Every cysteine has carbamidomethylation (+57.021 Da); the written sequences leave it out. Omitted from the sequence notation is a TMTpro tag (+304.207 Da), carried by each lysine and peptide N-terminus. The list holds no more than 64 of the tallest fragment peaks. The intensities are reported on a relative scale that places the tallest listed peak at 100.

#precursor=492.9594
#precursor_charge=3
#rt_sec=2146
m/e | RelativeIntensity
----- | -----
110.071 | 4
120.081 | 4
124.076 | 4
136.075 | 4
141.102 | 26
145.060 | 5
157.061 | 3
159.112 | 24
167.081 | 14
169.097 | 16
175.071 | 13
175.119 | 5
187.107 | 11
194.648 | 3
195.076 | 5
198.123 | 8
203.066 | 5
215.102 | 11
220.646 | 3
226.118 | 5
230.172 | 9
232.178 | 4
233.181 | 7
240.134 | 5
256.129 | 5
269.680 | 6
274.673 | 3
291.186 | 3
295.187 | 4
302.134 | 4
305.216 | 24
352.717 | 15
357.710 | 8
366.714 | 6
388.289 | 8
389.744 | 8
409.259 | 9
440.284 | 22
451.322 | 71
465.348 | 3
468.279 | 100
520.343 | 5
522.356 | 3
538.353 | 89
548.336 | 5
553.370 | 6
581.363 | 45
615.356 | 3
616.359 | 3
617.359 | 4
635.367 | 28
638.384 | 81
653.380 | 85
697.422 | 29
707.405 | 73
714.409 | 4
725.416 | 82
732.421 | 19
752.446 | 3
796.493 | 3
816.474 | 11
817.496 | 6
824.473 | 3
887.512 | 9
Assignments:
451.322: y1
538.353: y2
269.680: y2++
653.380: y3
752.446: y4
468.279: b1
581.363: b2
638.384: b3
725.416: b4
520.343: y2-H2O
635.367: y3-H2O
707.405: b4-H2O
440.284: a1
553.370: a2
697.422: a4
145.060: internal-GS
159.112: internal-SV-CO
169.097: internal-SV-H2O
175.071: internal-DS-CO
187.107: internal-SV
203.066: internal-DS
215.102: internal-VD
302.134: internal-SVD
136.075: immonium Y
305.216: tag ion
Candidate peptides:
1. YLGSVDSK [99%]
Chemical formula: C54[13C]14H111N11[15N]4O20
Calculated mass: 1475.8481 Da
Error: +5.6 ppm
Intensity explained: 77%
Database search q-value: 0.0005
From protein: Phosphofurin acidic cluster sorting protein 1 (PACS1, Q6VY07)
Position in protein: 672-679
Protein's organism: Homo sapiens
Residues the ladder does not order: none

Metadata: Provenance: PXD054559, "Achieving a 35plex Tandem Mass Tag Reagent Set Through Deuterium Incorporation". Sample organism: Homo sapiens. Enzymatic digestion was performed using trypsin. How were the ions fragmented? By HCD.